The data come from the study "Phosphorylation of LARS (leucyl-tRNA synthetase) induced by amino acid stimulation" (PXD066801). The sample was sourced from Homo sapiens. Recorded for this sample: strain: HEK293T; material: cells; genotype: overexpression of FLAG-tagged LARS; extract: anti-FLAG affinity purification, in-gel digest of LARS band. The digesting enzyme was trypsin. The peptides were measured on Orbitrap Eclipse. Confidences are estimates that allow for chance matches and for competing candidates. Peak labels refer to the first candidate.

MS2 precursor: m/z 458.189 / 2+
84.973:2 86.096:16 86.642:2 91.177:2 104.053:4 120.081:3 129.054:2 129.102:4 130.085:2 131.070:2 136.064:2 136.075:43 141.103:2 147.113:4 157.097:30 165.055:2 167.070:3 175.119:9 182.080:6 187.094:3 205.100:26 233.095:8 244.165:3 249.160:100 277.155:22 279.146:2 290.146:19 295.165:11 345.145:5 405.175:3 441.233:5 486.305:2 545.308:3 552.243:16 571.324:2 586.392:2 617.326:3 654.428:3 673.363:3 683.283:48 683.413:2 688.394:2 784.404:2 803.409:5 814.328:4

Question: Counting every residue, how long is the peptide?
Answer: It contains 7 residues.

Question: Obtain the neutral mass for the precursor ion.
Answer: (m/z − 1.00728) × 2 = 914.363 Da.

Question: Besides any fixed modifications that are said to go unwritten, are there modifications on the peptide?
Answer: No.

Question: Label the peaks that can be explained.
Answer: M immonium 104.05 | F immonium 120.08 | y1 175.12 | a2 205.10 | b2 233.10 | y2 290.15 | y3 405.18 | y4 552.24 | y5 683.28 | y6 814.33

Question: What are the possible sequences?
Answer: TMMFDDR (confidence 99%)

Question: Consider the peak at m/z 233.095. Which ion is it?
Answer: m/z 233.095 is identified as b2, representing the first 2 residues (TM), charge 1+.

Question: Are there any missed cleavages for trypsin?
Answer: The peptide contains none.

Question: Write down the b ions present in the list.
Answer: b2.

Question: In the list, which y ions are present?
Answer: y1, y2, y3, y4, y5 and y6.